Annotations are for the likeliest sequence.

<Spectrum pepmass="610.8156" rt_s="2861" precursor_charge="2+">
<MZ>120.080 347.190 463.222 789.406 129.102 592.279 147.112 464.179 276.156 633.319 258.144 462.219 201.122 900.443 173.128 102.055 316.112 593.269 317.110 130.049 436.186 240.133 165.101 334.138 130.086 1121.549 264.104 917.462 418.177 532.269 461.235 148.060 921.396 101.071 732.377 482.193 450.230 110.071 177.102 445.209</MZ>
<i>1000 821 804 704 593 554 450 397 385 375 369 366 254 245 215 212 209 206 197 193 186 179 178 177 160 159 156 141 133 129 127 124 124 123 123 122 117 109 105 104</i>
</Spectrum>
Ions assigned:
- y1+ +K, 147.112
- y4+ +DQA, 461.235
- y5+ +A, 532.269
- y6+ +T, 633.319
- y7+ +V, 732.377
- y8+ +G, 789.406
- y9+ +Q, 917.462
- y11+ +GF, 1121.549
- y1-NH3+, 130.086
- y2-NH3+, 201.122
- y9-NH3+, 900.443
- y9-H2O++, 450.230
- a2+, 129.102
- internal GVT-H2O, 240.133
- internal GVT, 258.144
- imm Q, 101.071
- imm F, 120.080
Ranking:
#1 VGFQGVTADQAK, 99%
Formula: C53H85N15O18
Theoretical neutral mass: 1219.6197 Da
Error: -2.5 ppm
Explained intensity: 46%
Bonds covered: 8 of 11
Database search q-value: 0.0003
Protein match: Triosephosphate isomerase (tpiA, A0ABX6JJT1)
Location: 149-160
Neutral mass: 1219.617 Da
Order not fixed by the main ion series: G2-F3, D9-A11

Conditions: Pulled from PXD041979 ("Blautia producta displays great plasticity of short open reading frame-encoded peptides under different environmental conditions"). Derived from Blautia producta ATCC 27340 = DSM 2950. Sample details: strain: DSM 2950; genome: CP039126; material: cells; time: exponential phase; medium: YCFA; extract: low-molecular-weight fraction, basic depletion (ACN/TEAB). The enzyme used for digestion was trypsin. Frag. method: HCD.